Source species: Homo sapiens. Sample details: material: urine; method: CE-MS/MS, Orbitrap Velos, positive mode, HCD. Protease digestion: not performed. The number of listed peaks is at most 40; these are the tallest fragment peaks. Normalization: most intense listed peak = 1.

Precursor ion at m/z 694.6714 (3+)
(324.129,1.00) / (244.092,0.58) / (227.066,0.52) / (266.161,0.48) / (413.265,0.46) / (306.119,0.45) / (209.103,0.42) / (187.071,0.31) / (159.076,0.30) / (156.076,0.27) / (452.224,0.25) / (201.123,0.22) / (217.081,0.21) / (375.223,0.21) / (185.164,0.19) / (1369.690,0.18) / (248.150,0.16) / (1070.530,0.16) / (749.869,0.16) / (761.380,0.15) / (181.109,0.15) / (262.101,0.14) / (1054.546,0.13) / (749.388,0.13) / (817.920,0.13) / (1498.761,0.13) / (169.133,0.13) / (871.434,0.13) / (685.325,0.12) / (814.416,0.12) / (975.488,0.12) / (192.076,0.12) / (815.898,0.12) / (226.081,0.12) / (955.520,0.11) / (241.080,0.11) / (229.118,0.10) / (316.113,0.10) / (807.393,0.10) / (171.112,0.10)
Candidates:
#1 DAHKSEVAHRFKDLGEEN (0.90)
Monoisotopic mass: 2080.9926 Da | Mass error: -0.1 ppm | From protein: Albumin (ALB, P02768) | Taxon: Homo sapiens
What each peak is:
(324.129,1.00) [b(3)] / (244.092,0.58) [y(2)-H2O] / (227.066,0.52) [n/a] / (266.161,0.48) [int. HK] / (413.265,0.46) [n/a] / (306.119,0.45) [b(3)-H2O] / (209.103,0.42) [int. AH] / (187.071,0.31) [b(2)] / (159.076,0.30) [a(2)] / (156.076,0.27) [n/a] / (452.224,0.25) [b(4)] / (201.123,0.22) [int. EV-CO] / (217.081,0.21) [int. SE] / (375.223,0.21) [n/a] / (185.164,0.19) [n/a] / (1369.690,0.18) [n/a] / (248.150,0.16) [n/a] / (1070.530,0.16) [n/a] / (749.869,0.16) [n/a] / (761.380,0.15) [b(13)++] / (181.109,0.15) [int. AH-CO] / (262.101,0.14) [y(2)] / (1054.546,0.13) [n/a] / (749.388,0.13) [n/a] / (817.920,0.13) [b(14)++] / (1498.761,0.13) [n/a] / (169.133,0.13) [n/a] / (871.434,0.13) [y(15)-NH3++] / (685.325,0.12) [n/a] / (814.416,0.12) [n/a] / (975.488,0.12) [n/a] / (192.076,0.12) [n/a] / (815.898,0.12) [y(14)++] / (226.081,0.12) [n/a] / (955.520,0.11) [n/a] / (241.080,0.11) [n/a] / (229.118,0.10) [int. EV] / (316.113,0.10) [int. GEE] / (807.393,0.10) [n/a] / (171.112,0.10) [int. VA]